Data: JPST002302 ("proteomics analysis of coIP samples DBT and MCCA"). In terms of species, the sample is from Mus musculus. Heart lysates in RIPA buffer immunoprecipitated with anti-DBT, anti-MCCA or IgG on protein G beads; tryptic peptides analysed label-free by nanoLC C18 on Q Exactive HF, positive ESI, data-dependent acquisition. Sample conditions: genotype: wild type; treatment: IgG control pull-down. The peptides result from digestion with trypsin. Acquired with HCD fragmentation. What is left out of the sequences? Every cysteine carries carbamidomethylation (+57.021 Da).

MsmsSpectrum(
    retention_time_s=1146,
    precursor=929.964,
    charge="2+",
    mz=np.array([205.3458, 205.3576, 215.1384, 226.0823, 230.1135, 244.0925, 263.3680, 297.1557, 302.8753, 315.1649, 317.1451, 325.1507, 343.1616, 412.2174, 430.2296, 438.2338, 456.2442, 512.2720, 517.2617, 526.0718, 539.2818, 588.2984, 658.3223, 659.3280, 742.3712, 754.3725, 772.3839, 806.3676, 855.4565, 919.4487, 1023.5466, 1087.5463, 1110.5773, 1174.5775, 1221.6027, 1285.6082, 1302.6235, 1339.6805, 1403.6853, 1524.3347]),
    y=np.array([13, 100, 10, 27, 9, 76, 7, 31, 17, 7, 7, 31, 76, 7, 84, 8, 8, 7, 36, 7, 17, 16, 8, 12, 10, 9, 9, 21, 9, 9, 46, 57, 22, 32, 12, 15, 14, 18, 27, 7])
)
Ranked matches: none found
Observed mass: 1857.913 Da